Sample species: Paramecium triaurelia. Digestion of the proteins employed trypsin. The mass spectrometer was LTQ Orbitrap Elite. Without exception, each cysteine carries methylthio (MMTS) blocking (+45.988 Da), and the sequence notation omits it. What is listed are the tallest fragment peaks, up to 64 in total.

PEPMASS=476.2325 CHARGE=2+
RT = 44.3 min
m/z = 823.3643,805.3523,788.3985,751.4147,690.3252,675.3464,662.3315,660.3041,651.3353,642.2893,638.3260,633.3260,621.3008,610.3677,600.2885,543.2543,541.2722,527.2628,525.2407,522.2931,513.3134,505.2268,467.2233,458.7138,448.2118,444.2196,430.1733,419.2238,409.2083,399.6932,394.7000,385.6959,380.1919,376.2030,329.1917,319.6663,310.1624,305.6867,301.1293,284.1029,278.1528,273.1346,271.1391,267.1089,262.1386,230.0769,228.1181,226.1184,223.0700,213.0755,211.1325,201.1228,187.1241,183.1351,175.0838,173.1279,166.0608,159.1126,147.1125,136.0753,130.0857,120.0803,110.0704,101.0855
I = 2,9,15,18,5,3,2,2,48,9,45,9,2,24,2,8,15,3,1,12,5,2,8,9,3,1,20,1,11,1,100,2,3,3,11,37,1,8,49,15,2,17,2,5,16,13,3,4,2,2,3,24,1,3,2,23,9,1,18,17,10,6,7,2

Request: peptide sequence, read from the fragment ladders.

For precursor m/z 476.2325 and charge 2+: neutral mass 950.450 Da.

y ladder from the C-terminus, baseline water + proton = 19.018:
y1 147.1125: +128.0947 = K
y2 262.1386: +115.0261 = D
y3 409.2083: +147.0697 = F
y4 522.2931: +113.0848 = L/I
y5 651.3353: +129.0422 = E
y6 788.3985: +137.0632 = H
Taking the last y ion from MH+ leaves 163.06 = Y

The b series goes from the N-terminus, and its starting value is a proton (1.007):
b2 301.1293: +300.1220 = a mass that would fit H + Y, or N + W
b3 430.1733: +129.0440 = E
b4 543.2543: +113.0810 = L/I
b5 690.3252: +147.0709 = F
b6 805.3523: +115.0271 = D
Last b -> MH+ - H2O (whole peptide): 128.09 = K

YHELFDK matches; calculated mass 950.450 Da. The ladders do not distinguish L from I.

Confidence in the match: 0.99
Fragment assignments: y6++ at 394.7000, b2+ at 301.1293, y5+ at 651.3353, b3+ at 430.1733, y1+ at 147.1125, immonium Y at 136.0753, a2+ at 273.1346, y2+ at 262.1386, y6+ at 788.3985, y4+ at 522.2931, y3+ at 409.2083, y1-NH3+ at 130.0857, y5-H2O+ at 633.3260, b6+ at 805.3523, b4+ at 543.2543, parent-H2O++ at 467.2233, immonium H at 110.0704, immonium F at 120.0803, HE internal at 267.1089, b5+ at 690.3252, HEL internal at 380.1919, HELF internal at 527.2628, y6-H2O++ at 385.6959, a5+ at 662.3315, ELFD internal at 505.2268, b4-H2O+ at 525.2407